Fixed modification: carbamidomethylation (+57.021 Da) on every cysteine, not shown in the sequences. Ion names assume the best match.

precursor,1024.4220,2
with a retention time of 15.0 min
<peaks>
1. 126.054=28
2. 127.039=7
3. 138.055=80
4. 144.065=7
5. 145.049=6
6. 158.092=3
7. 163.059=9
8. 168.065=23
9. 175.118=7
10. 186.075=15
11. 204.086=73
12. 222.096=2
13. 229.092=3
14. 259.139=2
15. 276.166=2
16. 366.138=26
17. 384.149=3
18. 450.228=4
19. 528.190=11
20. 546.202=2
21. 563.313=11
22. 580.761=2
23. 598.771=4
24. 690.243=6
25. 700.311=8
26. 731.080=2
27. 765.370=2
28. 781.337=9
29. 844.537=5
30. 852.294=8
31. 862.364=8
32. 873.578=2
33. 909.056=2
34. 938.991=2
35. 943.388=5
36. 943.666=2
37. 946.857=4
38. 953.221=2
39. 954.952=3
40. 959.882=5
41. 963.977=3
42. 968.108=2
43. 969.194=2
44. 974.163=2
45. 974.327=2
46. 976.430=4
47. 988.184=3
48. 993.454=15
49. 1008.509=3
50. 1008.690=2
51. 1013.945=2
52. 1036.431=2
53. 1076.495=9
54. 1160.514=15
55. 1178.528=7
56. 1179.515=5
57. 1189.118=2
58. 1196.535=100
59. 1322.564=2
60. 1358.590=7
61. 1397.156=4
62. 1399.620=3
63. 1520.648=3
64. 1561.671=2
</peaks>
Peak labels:
mz,ion
138.055,ox HexNAc fragment
144.065,ox HexNAc fragment
158.092,y1-NH3
168.065,ox HexNAc-2H2O
175.118,y1
186.075,ox HexNAc-H2O
204.086,ox HexNAc
229.092,b2
259.139,y2-NH3
276.166,y2
366.138,ox HexHexNAc
450.228,y4
528.190,ox Hex2HexNAc
563.313,y5
598.771,Y1²⁺
700.311,Y2²⁺
765.370,y7
781.337,Y3²⁺
862.364,Y4²⁺
943.388,Y5²⁺
993.454,Y0
1196.535,Y1
1399.620,Y2
1561.671,Y3
Call: N[+1054.3700]NSDISSTR, probability 0.90
Formula: C77H130N16O48 | Calculated mass: 2046.8223 Da | Share of listed intensity explained: 70% | From protein: Immunoglobulin heavy constant mu (IGHM, P01871) | Protein positions: 46-54 | Measured neutral mass: 2046.829 Da

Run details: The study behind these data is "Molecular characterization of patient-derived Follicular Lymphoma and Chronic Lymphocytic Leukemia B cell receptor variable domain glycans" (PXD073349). Source species: Homo sapiens. The study characterises N-glycans occupying variable domain glycosylation sites of B cell receptors from patient-derived follicular lymphoma tumours, with chronic lymphocytic leukemia B cell clones as comparators. Immunoglobulins (IgG and IgM BCRs) were separated on gels and bands were digested and analysed by glycopeptide LC-MS; molecular dynamics relates glycan processing to site accessibility. The sample: material: B cell receptor immunoglobulin (gel band); isotype: IgM. Enzyme: trypsin. Recorded on Orbitrap Exploris 480.